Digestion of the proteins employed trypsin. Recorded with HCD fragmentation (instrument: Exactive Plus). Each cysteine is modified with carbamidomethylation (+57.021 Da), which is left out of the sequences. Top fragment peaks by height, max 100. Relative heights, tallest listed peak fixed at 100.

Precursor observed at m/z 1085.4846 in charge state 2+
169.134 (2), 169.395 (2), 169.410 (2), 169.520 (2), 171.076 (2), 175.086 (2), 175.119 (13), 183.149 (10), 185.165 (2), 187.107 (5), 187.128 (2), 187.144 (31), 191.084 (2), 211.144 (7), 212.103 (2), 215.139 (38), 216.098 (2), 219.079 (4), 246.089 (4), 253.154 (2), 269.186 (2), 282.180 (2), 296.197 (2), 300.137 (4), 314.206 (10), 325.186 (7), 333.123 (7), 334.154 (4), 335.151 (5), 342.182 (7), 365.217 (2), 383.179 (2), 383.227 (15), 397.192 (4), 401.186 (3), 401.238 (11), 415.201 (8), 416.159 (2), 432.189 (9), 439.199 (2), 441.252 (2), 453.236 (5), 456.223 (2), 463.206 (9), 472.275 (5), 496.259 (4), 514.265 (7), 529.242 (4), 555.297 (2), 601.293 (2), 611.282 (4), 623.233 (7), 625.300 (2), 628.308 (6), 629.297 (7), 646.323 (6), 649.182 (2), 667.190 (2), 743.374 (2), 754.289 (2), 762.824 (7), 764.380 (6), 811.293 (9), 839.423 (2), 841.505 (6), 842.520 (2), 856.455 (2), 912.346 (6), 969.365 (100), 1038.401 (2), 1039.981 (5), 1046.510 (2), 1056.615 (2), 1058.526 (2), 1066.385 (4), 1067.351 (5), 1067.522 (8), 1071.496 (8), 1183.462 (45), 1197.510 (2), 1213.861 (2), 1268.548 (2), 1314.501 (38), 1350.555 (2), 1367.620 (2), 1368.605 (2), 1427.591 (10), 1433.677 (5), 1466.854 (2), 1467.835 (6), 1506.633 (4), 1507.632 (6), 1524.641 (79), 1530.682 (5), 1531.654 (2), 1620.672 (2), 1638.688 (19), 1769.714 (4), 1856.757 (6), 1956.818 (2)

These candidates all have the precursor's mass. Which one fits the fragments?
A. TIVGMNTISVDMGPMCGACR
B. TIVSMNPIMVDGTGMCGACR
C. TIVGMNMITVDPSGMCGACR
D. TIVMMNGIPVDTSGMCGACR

Choose B, TIVSMNPIMVDGTGMCGACR.

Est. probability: 99%
Annotated peaks: y1 at 175.119, int PI-CO at 183.149, int VS at 187.107, a2 at 187.144, int SM-CO at 191.084, int PI at 211.144, int NP at 212.103, b2 at 215.139, int GTG at 216.098, int SM at 219.079, int MN at 246.089, b3-H2O at 296.197, b3 at 314.206, int NPI at 325.186, int SMN at 333.123, y2 at 335.151, int PIM at 342.182, b4-H2O at 383.227, b4 at 401.238, int VSMN at 432.189, int PIMV at 441.252, int MNPI at 456.223, y4 at 463.206, b5-H2O at 514.265, y5 at 623.233, b6-H2O at 628.308, b6-NH3 at 629.297, b6 at 646.323, b7 at 743.374, y14++ at 762.824, y7 at 811.293, b8-NH3 at 839.423, b8 at 856.455, y8 at 912.346, y9 at 969.365, y10-H2O at 1066.385, y11 at 1183.462, y12 at 1314.501, y13 at 1427.591, y14-H2O at 1506.633, y14-H2O isotope at 1507.632, y14 at 1524.641, b15-NH3 at 1530.682, y15-H2O at 1620.672, y15 at 1638.688, y16 at 1769.714, y17 at 1856.757